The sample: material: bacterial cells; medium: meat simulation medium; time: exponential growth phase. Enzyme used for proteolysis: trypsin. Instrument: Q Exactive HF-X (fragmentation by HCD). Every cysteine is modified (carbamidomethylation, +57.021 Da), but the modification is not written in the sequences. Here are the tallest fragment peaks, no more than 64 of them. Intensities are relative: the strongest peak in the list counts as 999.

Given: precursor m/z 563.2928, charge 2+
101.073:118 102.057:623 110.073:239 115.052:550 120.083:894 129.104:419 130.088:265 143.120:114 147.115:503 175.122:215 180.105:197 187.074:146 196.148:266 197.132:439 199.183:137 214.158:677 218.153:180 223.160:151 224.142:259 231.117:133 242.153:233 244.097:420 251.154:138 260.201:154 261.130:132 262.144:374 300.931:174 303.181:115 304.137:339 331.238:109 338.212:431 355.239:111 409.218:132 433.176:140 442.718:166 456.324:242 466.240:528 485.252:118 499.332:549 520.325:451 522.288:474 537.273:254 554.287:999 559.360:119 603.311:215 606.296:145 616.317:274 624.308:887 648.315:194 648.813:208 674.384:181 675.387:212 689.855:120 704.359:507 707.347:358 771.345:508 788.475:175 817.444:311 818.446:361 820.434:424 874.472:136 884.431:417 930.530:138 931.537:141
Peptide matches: {"QLLM[+15.9949]SAGFDK": "high, 99%"}
PTMs: oxidation on M4
Calculated mass: 1124.5536 Da
Protein: Aspartate--tRNA ligase (aspS, A0A1D2K775)
Location: 204-213
Precursor neutral mass: 1124.571 Da
Residues the ladder does not order: Q1-L2
Peak labels:
101.073 118 a1
102.057 623 unassigned
110.073 239 unassigned
115.052 550 unassigned
120.083 894 F immonium
129.104 419 y1-H2O
130.088 265 y1-NH3
143.120 114 unassigned
147.115 503 y1
175.122 215 unassigned
180.105 197 unassigned
187.074 146 unassigned
196.148 266 unassigned
197.132 439 unassigned
199.183 137 unassigned
214.158 677 a2
218.153 180 unassigned
223.160 151 unassigned
224.142 259 b2-H2O
231.117 133 unassigned
242.153 233 b2
244.097 420 unassigned
251.154 138 unassigned
260.201 154 unassigned
261.130 132 unassigned
262.144 374 y2
300.931 174 unassigned
303.181 115 unassigned
304.137 339 unassigned
331.238 109 unassigned
338.212 431 b3-NH3
355.239 111 b3
409.218 132 y3
433.176 140 unassigned
442.718 166 y8^2
456.324 242 unassigned
466.240 528 y4
485.252 118 b4-NH3
499.332 549 unassigned
520.325 451 unassigned
522.288 474 unassigned
537.273 254 y5
554.287 999 precursor-H2O^2
559.360 119 unassigned
603.311 215 unassigned
606.296 145 y6-H2O
616.317 274 unassigned
624.308 887 y6
648.315 194 unassigned
648.813 208 unassigned
674.384 181 unassigned
675.387 212 unassigned
689.855 120 unassigned
704.359 507 unassigned
707.347 358 y7-CH4SO
771.345 508 y7
788.475 175 unassigned
817.444 311 unassigned
818.446 361 unassigned
820.434 424 y8-CH4SO
874.472 136 unassigned
884.431 417 y8
930.530 138 unassigned
931.537 141 unassigned
Likely interfering peptide: GGEFGCM[+15.9949]IITHYQR, 3+, precursor 562.27. Ions: b2 115.05, y1 175.12, b3 244.10, y2 303.18, y4 603.31, y5 704.36, y6 817.44, y7 930.53